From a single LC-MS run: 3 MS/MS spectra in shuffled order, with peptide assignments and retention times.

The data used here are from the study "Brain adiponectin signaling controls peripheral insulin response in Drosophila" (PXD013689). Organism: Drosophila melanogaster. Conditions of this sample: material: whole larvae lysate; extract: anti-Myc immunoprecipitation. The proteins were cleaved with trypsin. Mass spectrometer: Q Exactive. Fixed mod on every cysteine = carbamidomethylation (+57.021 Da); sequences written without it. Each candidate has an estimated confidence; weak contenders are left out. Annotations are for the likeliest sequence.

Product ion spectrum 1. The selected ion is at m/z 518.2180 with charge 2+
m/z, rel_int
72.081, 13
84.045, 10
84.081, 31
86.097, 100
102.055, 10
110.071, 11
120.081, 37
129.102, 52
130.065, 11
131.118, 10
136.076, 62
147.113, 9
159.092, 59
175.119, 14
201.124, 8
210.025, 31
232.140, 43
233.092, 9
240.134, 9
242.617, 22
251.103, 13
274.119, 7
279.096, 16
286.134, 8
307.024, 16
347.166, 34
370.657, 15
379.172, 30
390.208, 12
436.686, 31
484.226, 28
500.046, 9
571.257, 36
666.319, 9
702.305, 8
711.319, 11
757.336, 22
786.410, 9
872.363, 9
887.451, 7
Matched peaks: 175.119 [y(1)+] | 232.140 [y(2)+] | 347.166 [y(3)+] | 484.226 [y(4)+] | 242.617 [y(4)++] | 571.257 [y(5)+] | 286.134 [y(5)++] | 757.336 [y(6)+] | 379.172 [y(6)++] | 872.363 [y(7)+] | 436.686 [y(7)++] | 279.096 [b(2)+] | 370.657 [y(6)-NH3++] | 251.103 [a(2)+] | 274.119 [WS internal] | 110.071 [immonium H] | 136.076 [immonium Y] | 159.092 [immonium W]
Peptide call: YDWSHN[+0.9840]GR
Posterior probability: 0.99
RT (min): 51.7

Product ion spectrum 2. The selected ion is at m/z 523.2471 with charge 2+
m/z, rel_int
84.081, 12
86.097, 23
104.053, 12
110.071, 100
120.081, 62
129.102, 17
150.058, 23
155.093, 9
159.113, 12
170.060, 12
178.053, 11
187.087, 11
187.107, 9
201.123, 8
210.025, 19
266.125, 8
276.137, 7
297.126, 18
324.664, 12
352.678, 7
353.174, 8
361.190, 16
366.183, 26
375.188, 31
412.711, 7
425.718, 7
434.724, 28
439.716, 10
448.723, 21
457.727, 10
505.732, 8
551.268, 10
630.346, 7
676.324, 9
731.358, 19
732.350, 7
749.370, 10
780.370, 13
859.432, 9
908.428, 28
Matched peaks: 150.058 [y(1)+] | 297.126 [y(2)+] | 780.370 [y(6)+] | 908.428 [y(7)+] | 266.125 [b(2)+] | 551.268 [b(4)+] | 276.137 [b(4)++] | 324.664 [b(5)++] | 749.370 [b(6)+] | 375.188 [b(6)++] | 448.723 [b(7)++] | 731.358 [b(6)-H2O+] | 366.183 [b(6)-H2O++] | 439.716 [b(7)-H2O++] | 104.053 [immonium M] | 110.071 [immonium H] | 120.081 [immonium F]
Peptide call: HQREPTFM
Posterior probability: 0.99
RT (min): 73.7

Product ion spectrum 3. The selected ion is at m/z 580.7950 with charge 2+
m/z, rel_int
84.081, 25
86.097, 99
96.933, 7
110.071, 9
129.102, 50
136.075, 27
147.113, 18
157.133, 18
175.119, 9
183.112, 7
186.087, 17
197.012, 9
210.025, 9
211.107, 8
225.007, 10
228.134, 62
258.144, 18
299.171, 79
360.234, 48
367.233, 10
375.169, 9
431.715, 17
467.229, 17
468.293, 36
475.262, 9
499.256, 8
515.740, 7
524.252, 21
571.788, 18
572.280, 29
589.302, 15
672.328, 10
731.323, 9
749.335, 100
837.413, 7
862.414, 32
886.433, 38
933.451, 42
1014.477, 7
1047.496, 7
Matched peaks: 147.113 [y(1)+] | 360.234 [y(3)+] | 475.262 [y(4)+] | 589.302 [y(5)+] | 749.335 [y(6)+] | 375.169 [y(6)++] | 862.414 [y(7)+] | 431.715 [y(7)++] | 933.451 [y(8)+] | 467.229 [y(8)++] | 1047.496 [y(9)+] | 524.252 [y(9)++] | 228.134 [b(2)+] | 299.171 [b(3)+] | 572.280 [b(5)+] | 1014.477 [b(9)+] | 129.102 [y(1)-H2O+] | 515.740 [y(9)-NH3++] | 211.107 [b(2)-NH3+] | 571.788 [precursor-H2O++] | 186.087 [NA internal] | 84.081 [immonium K-NH3] | 86.097 [immonium L/I]
Peptide call: INAICNN[+0.9840]GRK
Posterior probability: 0.99
RT (min): 29.7